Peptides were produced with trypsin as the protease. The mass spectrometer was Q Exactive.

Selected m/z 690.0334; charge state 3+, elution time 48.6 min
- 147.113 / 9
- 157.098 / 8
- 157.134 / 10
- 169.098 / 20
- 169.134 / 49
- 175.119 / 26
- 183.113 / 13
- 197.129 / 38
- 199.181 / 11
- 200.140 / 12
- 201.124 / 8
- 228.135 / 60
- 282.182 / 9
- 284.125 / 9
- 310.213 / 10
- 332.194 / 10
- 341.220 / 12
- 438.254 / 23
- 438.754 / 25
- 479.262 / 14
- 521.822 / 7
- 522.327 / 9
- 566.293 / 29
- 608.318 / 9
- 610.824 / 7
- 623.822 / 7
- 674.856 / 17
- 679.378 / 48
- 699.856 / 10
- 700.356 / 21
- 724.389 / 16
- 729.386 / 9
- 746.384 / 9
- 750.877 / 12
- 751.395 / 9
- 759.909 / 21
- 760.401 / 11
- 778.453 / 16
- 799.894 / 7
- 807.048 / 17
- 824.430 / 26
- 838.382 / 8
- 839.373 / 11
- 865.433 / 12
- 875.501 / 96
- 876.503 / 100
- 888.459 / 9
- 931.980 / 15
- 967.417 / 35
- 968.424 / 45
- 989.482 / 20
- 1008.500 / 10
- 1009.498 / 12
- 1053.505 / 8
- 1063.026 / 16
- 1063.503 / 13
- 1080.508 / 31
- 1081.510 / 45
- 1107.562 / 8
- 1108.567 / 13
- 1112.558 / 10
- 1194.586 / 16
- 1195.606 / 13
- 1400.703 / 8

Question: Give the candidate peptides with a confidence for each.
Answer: KMFSNTEELLPVISFNAK
P(correct): 0.99

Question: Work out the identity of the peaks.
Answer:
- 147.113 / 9 [y(1)]
- 157.098 / 8 [?]
- 157.134 / 10 [?]
- 169.098 / 20 [?]
- 169.134 / 49 [?]
- 175.119 / 26 [?]
- 183.113 / 13 [?]
- 197.129 / 38 [?]
- 199.181 / 11 [?]
- 200.140 / 12 [y(2)-H2O]
- 201.124 / 8 [y(2)-NH3]
- 228.135 / 60 [?]
- 282.182 / 9 [?]
- 284.125 / 9 [?]
- 310.213 / 10 [int. LPV]
- 332.194 / 10 [y(3)]
- 341.220 / 12 [?]
- 438.254 / 23 [y(8)++]
- 438.754 / 25 [y(8)++ 13C]
- 479.262 / 14 [y(4)]
- 521.822 / 7 [?]
- 522.327 / 9 [?]
- 566.293 / 29 [y(5)]
- 608.318 / 9 [?]
- 610.824 / 7 [?]
- 623.822 / 7 [?]
- 674.856 / 17 [?]
- 679.378 / 48 [y(6)]
- 699.856 / 10 [?]
- 700.356 / 21 [?]
- 724.389 / 16 [?]
- 729.386 / 9 [?]
- 746.384 / 9 [?]
- 750.877 / 12 [?]
- 751.395 / 9 [?]
- 759.909 / 21 [?]
- 760.401 / 11 [?]
- 778.453 / 16 [y(7)]
- 799.894 / 7 [?]
- 807.048 / 17 [?]
- 824.430 / 26 [?]
- 838.382 / 8 [b(7)]
- 839.373 / 11 [?]
- 865.433 / 12 [?]
- 875.501 / 96 [y(8)]
- 876.503 / 100 [y(8) 13C]
- 888.459 / 9 [?]
- 931.980 / 15 [?]
- 967.417 / 35 [b(8)]
- 968.424 / 45 [?]
- 989.482 / 20 [?]
- 1008.500 / 10 [?]
- 1009.498 / 12 [?]
- 1053.505 / 8 [?]
- 1063.026 / 16 [?]
- 1063.503 / 13 [?]
- 1080.508 / 31 [b(9)]
- 1081.510 / 45 [?]
- 1107.562 / 8 [?]
- 1108.567 / 13 [?]
- 1112.558 / 10 [?]
- 1194.586 / 16 [?]
- 1195.606 / 13 [?]
- 1400.703 / 8 [?]

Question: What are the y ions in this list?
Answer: y1, y3, y4, y5, y6, y7 and y8.

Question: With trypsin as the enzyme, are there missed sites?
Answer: No cut occurred after K1, so the count is 1.

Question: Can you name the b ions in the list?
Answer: b7, b8 and b9.